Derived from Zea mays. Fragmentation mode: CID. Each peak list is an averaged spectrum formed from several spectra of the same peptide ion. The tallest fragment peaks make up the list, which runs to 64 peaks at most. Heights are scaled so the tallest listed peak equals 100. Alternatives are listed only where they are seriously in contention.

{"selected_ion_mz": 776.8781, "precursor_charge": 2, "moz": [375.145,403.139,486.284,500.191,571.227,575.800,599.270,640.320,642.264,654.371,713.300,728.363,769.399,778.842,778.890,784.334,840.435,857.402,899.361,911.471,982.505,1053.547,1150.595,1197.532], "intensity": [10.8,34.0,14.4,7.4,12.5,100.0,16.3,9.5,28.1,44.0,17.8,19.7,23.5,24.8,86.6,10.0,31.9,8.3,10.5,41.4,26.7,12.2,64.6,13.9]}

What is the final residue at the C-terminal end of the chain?
Lysine, i.e. K.

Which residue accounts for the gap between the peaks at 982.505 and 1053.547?
The gap is 71.042, which matches alanine (A), residue mass 71.037.

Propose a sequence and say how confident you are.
{"SDAEPAAAADPAPEIK": 0.99}

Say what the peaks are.
575.800 y12 2+, 1150.595 y12, 654.371 y6, 911.471 y9, 403.139 b4, 840.435 y8, 642.264 b7, 982.505 y10, 769.399 y7, 713.300 b8, 486.284 y4, 571.227 b6, 1053.547 y11, 375.145 a4, 899.361 b10, 784.334 b9, 640.320 y13 2+, 500.191 b5